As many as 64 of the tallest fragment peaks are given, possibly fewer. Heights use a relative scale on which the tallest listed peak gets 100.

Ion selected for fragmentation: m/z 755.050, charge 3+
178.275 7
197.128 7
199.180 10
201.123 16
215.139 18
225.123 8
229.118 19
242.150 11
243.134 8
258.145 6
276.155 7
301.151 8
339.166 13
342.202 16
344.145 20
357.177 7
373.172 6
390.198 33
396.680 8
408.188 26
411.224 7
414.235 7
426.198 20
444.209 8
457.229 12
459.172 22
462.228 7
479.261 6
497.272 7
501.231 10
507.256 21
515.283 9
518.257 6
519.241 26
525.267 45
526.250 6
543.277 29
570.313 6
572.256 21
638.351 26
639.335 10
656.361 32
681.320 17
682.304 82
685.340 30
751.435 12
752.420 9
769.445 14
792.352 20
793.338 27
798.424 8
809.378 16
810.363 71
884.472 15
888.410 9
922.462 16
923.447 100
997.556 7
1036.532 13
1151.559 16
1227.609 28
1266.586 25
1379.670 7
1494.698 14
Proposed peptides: {"ELNSVIIDLDDILQYQ(deam)NEK": 0.85, "ELNSVIIDLDDILQ(deam)YQNEK": 0.10}
Elemental formula: C99H159N23O37
Calculated mass: 2262.1267 Da
Explained intensity: 81%
Cleavages seen: 16 of 18
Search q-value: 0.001
Protein: DNA replication licensing factor MCM7 (MCM7, P38132)
Position in protein: 74-92
Measured neutral mass: 2262.128 Da
Labelled peaks for the leading candidate:
| m/z | ion |
|---|---|
| 201.123 | int ID-CO |
| 215.139 | a2 |
| 225.123 | b2-H2O |
| 229.118 | int ID |
| 242.150 | int LQ |
| 243.134 | b2 |
| 258.145 | y2-H2O |
| 276.155 | y2 |
| 301.151 | int NSV |
| 339.166 | b3-H2O |
| 342.202 | int IID |
| 344.145 | int DLD |
| 357.177 | b3 |
| 373.172 | y3-NH3 |
| 390.198 | y3 |
| 396.680 | y6-H2O²⁺ |
| 414.235 | int LNSV |
| 426.198 | b4-H2O |
| 444.209 | b4 |
| 457.229 | int IDLD |
| 459.172 | int DLDD |
| 462.228 | y7²⁺ |
| 501.231 | y4-H2O |
| 515.283 | a5 |
| 519.241 | y4 |
| 525.267 | b5-H2O |
| 526.250 | b5-NH3 |
| 543.277 | b5 |
| 638.351 | b6-H2O |
| 639.335 | b6-NH3 |
| 656.361 | b6 |
| 682.304 | y5 |
| 751.435 | b7-H2O |
| 752.420 | b7-NH3 |
| 769.445 | b7 |
| 792.352 | y6-H2O |
| 793.338 | y6-NH3 |
| 810.363 | y6 |
| 884.472 | b8 |
| 923.447 | y7 |
| 997.556 | b9 |
| 1036.532 | y8 |
| 1151.559 | y9 |
| 1227.609 | b11 |
| 1266.586 | y10 |
| 1379.670 | y11 |
| 1494.698 | y12 |

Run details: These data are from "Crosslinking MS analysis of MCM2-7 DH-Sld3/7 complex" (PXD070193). Organism(s): Saccharomyces cerevisiae. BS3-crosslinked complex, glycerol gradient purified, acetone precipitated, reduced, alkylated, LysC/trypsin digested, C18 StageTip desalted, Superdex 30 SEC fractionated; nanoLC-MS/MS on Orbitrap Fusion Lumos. Sample details: run type: fraction series; material: purified MCM2-7 double hexamer-Sld3/Sld7 protein complex; treatment: BS3 crosslinking; dose: 5 mM BS3; extract: tryptic peptides, size exclusion enriched crosslinked peptides; fraction: SEC fraction 7. Enzyme used for proteolysis: trypsin. Spectra were acquired on Orbitrap Fusion Lumos.